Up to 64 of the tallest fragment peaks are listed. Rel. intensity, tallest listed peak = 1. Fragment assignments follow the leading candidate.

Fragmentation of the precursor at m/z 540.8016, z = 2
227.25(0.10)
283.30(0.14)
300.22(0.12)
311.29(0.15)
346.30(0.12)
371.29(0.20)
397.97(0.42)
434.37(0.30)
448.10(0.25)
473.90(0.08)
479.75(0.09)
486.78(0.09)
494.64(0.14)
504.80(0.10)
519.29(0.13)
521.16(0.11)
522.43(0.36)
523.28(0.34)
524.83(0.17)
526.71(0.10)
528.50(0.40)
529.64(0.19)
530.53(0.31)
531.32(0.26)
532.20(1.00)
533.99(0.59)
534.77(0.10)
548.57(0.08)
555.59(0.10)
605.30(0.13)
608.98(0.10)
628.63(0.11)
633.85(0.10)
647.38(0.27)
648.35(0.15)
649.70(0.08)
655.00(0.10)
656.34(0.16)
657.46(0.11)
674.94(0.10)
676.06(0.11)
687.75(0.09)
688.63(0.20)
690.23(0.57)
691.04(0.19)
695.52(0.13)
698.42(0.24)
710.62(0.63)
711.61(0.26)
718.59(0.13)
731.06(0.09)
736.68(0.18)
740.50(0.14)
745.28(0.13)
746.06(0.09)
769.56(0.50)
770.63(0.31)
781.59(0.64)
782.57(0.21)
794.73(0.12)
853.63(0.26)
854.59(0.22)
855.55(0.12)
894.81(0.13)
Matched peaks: 434.37 = y4 | 710.62 = y6 +YL | 781.59 = y7 +A | 894.81 = y8 +I | 448.10 = y8++ | 300.22 = b3 +ADI | 371.29 = b4 +A | 647.38 = b6 +YL | 532.20 = precursor-H2O++ | 648.35 = b6 iso1 | 711.61 = y6 iso1 | 782.57 = y7 iso1
Likeliest peptide: ADIAYLSSLK (prob. 0.99)
Intensity explained: 31%
Cleavages seen: 4 of 9
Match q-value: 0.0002
Observed mass: 1079.589 Da
Stretches of unproven order: A1-D2, Y5-L6, S7-K10

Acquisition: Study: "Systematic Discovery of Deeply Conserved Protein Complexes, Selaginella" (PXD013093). Sample source (organism): Selaginella moellendorffii. Digestion of the proteins employed trypsin. Data acquired on Orbitrap Fusion Lumos. Fragments were measured at unit resolution, so match them within 0.5 m/z.